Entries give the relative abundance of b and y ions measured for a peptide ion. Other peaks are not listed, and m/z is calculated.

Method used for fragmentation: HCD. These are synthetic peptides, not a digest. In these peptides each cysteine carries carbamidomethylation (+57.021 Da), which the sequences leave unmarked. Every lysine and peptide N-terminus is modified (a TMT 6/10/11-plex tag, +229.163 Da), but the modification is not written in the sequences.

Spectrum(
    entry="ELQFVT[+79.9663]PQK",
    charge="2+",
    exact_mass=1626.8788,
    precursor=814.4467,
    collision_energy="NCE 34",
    productMz=[359.213, 376.276, 472.297, 504.334, 600.355, 601.387, 747.424, 846.492],
    rel=[35, 44, 23, 4, 42, 100, 31, 17],
    annotation=["b1", "y1", "b2", "y2", "b3", "y3", "b4", "b5"]
)

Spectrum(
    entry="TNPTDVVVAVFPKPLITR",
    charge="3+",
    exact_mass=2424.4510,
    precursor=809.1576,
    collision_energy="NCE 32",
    productMz=[175.119, 276.167, 331.218, 389.251, 445.261, 527.353, 599.388, 600.887, 643.361, 650.421, 685.940, 735.474, 758.388, 785.008, 834.542, 857.457, 892.056, 914.043, 956.525, 991.106, 1019.111, 1048.127, 1053.698, 1055.593, 1075.653, 1126.177, 1126.631, 1200.767, 1225.699, 1299.835, 1370.872],
    rel=[27, 8, 35, 4, 49, 100, 27, 90, 6, 29, 35, 24, 65, 12, 27, 47, 2, 14, 35, 16, 2, 8, 69, 10, 2, 6, 18, 22, 6, 6, 4],
    annotation=["y1", "y2", "b1", "y3", "b2", "y7^2+", "y5", "y8^2+", "b4", "y9^2+", "y10^2+", "y11^2+", "b5", "y12^2+", "y13^2+", "b6", "y14^2+", "b13^2+", "b7", "y16^2+", "b15^2+", "y17^2+", "y7", "b8", "b16^2+", "b17^2+", "b9", "y8", "b10", "y9", "y10"]
)

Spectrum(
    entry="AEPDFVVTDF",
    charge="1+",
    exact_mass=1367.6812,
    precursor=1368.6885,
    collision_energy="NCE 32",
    productMz=[281.113, 301.207, 430.250, 527.303, 642.330, 789.398, 888.466, 939.446, 987.535, 1088.583, 1203.609],
    rel=[1, 19, 76, 3, 100, 78, 82, 4, 44, 10, 33],
    annotation=["y2", "b1", "b2", "b3", "b4", "b5", "b6", "y8", "b7", "b8", "b9"]
)

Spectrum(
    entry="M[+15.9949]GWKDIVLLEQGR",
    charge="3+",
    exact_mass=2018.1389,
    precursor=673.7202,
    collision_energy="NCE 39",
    productMz=[175.119, 232.140, 360.199, 489.242, 546.799, 602.326, 603.341, 652.875, 700.427, 709.418, 715.410, 814.478, 821.978, 927.562, 1042.589],
    rel=[62, 12, 100, 25, 50, 38, 38, 38, 25, 38, 50, 38, 100, 75, 25],
    annotation=["y1", "y2", "y3", "y4", "b5^2+", "y5", "b6^2+", "b7^2+", "y10^2+", "b8^2+", "y6", "y7", "y12^2+", "y8", "y9"]
)

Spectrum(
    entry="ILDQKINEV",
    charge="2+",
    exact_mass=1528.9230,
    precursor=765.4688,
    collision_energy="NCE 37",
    productMz=[343.254, 361.172, 456.338, 474.256, 528.845, 571.365, 585.387, 642.408, 699.424, 706.929, 831.514, 959.572, 1056.682, 1074.599, 1187.683],
    rel=[55, 2, 23, 2, 47, 100, 27, 38, 14, 40, 12, 34, 3, 17, 27],
    annotation=["b1", "y3", "b2", "y4", "b5^2+", "b3", "b6^2+", "b7^2+", "b4", "b8^2+", "y5", "y6", "b5", "y7", "y8"]
)

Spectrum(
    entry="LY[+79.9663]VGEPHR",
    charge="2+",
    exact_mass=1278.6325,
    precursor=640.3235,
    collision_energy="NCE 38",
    productMz=[175.119, 312.178, 343.254, 409.231, 538.273, 553.268, 586.284, 595.295, 685.352, 694.363, 742.374, 871.416, 937.393, 968.469, 1105.528],
    rel=[79, 4, 23, 100, 6, 7, 17, 9, 12, 8, 18, 71, 9, 4, 14],
    annotation=["y1", "y2", "b1", "y3", "y4", "b7^2+", "b2", "y5", "b3", "y6", "b4", "b5", "y7", "b6", "b7"]
)

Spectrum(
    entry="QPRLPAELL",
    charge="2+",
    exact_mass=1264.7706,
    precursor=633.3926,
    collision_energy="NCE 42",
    productMz=[132.102, 245.186, 358.229, 362.737, 446.782, 511.303, 542.318, 567.845, 611.383, 655.403, 724.467, 892.557, 908.556, 1021.599],
    rel=[14, 20, 84, 9, 18, 100, 13, 14, 9, 3, 2, 8, 49, 20],
    annotation=["y1", "y2", "b1", "b4^2+", "b6^2+", "b7^2+", "y5", "b8^2+", "b3", "y6", "b4", "b6", "y8", "b7"]
)

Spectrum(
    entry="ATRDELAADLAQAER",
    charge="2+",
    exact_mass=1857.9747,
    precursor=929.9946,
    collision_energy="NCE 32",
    productMz=[175.119, 586.809, 673.383, 687.378, 1172.611],
    rel=[40, 20, 20, 100, 40],
    annotation=["y1", "b9^2+", "b4", "y6", "b9"]
)

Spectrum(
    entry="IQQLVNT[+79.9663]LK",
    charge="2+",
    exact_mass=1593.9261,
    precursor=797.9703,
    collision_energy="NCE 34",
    productMz=[343.254, 376.276, 471.313, 489.360, 599.371, 712.456, 811.524, 925.567, 996.569],
    rel=[65, 100, 38, 81, 45, 52, 43, 27, 3],
    annotation=["b1", "y1", "b2", "y2", "b3", "b4", "b5", "b6", "y6"]
)

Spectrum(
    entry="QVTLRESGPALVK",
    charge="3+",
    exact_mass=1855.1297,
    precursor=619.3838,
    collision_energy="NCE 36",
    productMz=[330.236, 358.229, 376.276, 378.763, 414.269, 457.297, 475.344, 478.790, 522.306, 550.817, 558.345, 588.428, 599.343, 634.862, 649.903, 659.465, 671.429, 691.404, 700.427, 740.938, 749.961, 756.518, 900.572, 1029.614, 1268.716, 1381.800, 1480.869],
    rel=[11, 30, 100, 14, 20, 21, 61, 9, 8, 13, 19, 51, 6, 28, 6, 21, 18, 34, 17, 24, 69, 25, 19, 12, 9, 7, 4],
    annotation=["y4^2+", "b1", "y1", "y5^2+", "b5^2+", "b2", "y2", "b6^2+", "b7^2+", "b8^2+", "b3", "y3", "b9^2+", "b10^2+", "y10^2+", "y4", "b4", "b11^2+", "y11^2+", "b12^2+", "y12^2+", "y5", "y7", "y8", "b10", "b11", "b12"]
)

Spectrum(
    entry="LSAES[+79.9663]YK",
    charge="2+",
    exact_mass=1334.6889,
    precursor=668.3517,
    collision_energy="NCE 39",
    productMz=[343.254, 376.276, 430.286, 501.323, 539.339, 630.366],
    rel=[62, 100, 47, 21, 37, 28],
    annotation=["b1", "y1", "b2", "b3", "y2", "b4"]
)

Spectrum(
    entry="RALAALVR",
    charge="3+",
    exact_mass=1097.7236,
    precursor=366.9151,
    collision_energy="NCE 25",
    productMz=[175.119, 193.639, 194.139, 229.158, 229.658, 265.176, 274.187, 285.700, 321.218, 321.719, 356.737, 357.237, 387.271, 413.279, 458.309, 462.813, 529.346, 641.430, 642.430, 712.467, 713.467, 825.551],
    rel=[67, 25, 6, 9, 8, 3, 20, 7, 9, 4, 31, 14, 35, 100, 65, 41, 47, 3, 12, 13, 13, 22],
    annotation=["y1", "b1^2+", "y3^2+", "b2^2+", "y4^2+", "y5^2+", "y2", "b3^2+", "b4^2+", "y6^2+", "b5^2+", "y7^2+", "y3", "b6^2+", "y4", "b7^2+", "y5", "b4", "y6", "b5", "y7", "b6"]
)